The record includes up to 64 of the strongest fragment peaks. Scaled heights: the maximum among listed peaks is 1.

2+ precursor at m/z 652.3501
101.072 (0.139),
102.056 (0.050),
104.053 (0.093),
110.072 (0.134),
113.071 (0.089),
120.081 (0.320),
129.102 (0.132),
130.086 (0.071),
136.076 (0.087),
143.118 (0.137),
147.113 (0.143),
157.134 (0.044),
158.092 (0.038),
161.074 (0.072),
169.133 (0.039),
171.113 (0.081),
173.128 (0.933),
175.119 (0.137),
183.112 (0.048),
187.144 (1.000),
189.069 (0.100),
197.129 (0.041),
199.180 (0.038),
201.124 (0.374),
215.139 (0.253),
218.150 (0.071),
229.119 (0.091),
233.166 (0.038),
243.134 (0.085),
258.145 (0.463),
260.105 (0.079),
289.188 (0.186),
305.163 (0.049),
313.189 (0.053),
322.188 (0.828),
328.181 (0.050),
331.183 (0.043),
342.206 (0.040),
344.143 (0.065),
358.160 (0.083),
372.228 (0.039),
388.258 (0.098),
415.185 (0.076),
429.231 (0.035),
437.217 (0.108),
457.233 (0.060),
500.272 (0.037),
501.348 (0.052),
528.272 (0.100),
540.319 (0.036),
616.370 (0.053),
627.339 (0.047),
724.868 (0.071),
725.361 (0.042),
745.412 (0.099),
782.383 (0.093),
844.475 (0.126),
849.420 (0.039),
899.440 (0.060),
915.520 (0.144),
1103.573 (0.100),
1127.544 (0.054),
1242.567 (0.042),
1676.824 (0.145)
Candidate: SLGMAVEDLVAAK 99%
Calculated mass: 1302.6853 Da | Backbone bonds with an ion: 11 of 12 | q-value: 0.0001 | Observed mass: 1302.686 Da
Annotation:
m/z 147.113: y1
m/z 218.150: y2
m/z 289.188: y3
m/z 388.258: y4
m/z 501.348: y5
m/z 616.370: y6
m/z 745.412: y7
m/z 844.475: y8
m/z 915.520: y9
m/z 1103.573: y11
m/z 201.124: b2
m/z 258.145: b3
m/z 129.102: y1-H2O
m/z 130.086: y1-NH3
m/z 183.112: b2-H2O
m/z 173.128: a2
m/z 260.105: int GMA
m/z 358.160: int EDL
m/z 415.185: int AVED
m/z 457.233: int VEDL
m/z 102.056: Imm-E
m/z 104.053: Imm-M

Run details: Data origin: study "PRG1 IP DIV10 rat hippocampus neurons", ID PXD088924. The analysed material came from Rattus norvegicus. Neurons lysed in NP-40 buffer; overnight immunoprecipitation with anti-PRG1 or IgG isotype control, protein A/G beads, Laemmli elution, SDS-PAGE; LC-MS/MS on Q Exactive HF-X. Sample details: material: primary hippocampal neurons, immunoprecipitate; time: 10 days in vitro. Enzyme used for proteolysis: trypsin. The peptides were measured on Q Exactive HF-X. Peaks come from MaxQuant's processed lists, in which most multiply charged fragments are given as 1+.